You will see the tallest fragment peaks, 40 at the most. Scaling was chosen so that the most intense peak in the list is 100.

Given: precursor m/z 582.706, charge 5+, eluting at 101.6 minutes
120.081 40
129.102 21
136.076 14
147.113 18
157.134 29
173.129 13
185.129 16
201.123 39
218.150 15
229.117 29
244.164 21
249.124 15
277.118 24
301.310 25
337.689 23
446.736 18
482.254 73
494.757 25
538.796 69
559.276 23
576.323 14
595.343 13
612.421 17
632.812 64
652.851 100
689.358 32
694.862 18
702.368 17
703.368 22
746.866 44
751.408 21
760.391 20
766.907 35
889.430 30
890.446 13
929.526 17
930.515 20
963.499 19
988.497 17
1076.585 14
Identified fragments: y1 +K at 147.11; y5 at 689.36; y6 +A at 760.39; y7 +E at 889.43; y8 +V at 988.50; y8^2 at 494.76; y9^2 +E at 559.28; y10^2 +F at 632.81; y12^2 +DI at 746.87; b8^2 at 446.74; b9 +A at 963.50; b9^2 at 482.25; b10 +L at 1076.59; b10^2 at 538.80; b11^2 +I at 595.34; b12^2 +D at 652.85; b14^2 +ID at 766.91; y1-18 at 129.10; internal AL-28 at 157.13; internal AL at 185.13; internal ID-28 at 201.12; internal ID at 229.12; internal FE-28 at 249.12; internal FE at 277.12; Imm-F at 120.08
Candidate sequences:
1) TSDHRPVVALIDIDIFEVEAEERQK 99%
Modifications: none
Molecular formula: C127H205N35O43
Calculated monoisotopic mass: 2908.4931 Da
Backbone bonds with an ion: 14 of 24
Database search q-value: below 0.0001
Protein match: Synaptojanin-1 (Synj1, Q8CHC4)
Position in protein: 856-880
Organism: Mus musculus
Measured neutral mass: 2908.494 Da
Order not shown by the fragments: T1-V8, E21-Q24

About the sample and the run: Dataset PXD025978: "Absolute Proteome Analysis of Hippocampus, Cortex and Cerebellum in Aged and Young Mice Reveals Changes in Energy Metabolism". Sample source (organism): Mus musculus. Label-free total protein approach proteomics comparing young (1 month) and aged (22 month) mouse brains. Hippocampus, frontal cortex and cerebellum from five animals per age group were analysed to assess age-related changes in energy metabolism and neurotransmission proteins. Experimental condition: strain: C57BL/10J; extract: SDS lysate, MED FASP LysC and trypsin digest. Proteolytic enzyme: trypsin. Measured on Q Exactive HF (HCD).